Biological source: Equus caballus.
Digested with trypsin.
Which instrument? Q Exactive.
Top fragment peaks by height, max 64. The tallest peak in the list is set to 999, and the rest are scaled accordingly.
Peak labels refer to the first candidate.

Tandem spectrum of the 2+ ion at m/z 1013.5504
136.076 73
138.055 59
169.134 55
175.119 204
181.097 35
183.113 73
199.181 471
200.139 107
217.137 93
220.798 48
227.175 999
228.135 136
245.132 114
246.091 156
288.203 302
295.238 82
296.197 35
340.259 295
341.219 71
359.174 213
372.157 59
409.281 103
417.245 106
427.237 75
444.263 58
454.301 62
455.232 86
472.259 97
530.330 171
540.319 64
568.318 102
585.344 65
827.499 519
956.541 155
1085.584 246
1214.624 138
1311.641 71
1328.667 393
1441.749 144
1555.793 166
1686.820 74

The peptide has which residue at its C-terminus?
R, that is, arginine.

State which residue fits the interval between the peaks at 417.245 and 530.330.
Difference 113.085, in line with leucine or isoleucine (L/I) (residue mass 113.084).

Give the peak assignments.
* 175.119 = y1+ +R
* 288.203 = y2+ +L
* 417.245 = y3+ +E
* 530.330 = y4+ +L
* 827.499 = y7+ +PTV
* 956.541 = y8+ +E
* 1085.584 = y9+ +E
* 1214.624 = y10+ +E
* 1328.667 = y11+ +N
* 1441.749 = y12+ +L
* 1555.793 = y13+ +N
* 1686.820 = y14+ +M
* 227.175 = b2+ +IL
* 340.259 = b3+ +L
* 585.344 = b5+ +MN
* 1311.641 = y11-NH3+
* 568.318 = b5-NH3+
* 199.181 = a2+
* 200.139 = int. NL-CO
* 217.137 = int. LM-CO
* 228.135 = int. NL
* 245.132 = int. LM
* 246.091 = int. MN
* 359.174 = int. LMN
* 472.259 = int. LLMN

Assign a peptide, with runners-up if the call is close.
1. ILLMNLNEEEPTVLELR, confident

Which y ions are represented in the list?
y1, y2, y3, y4, y7, y8, y9, y10, y11, y12, y13 and y14.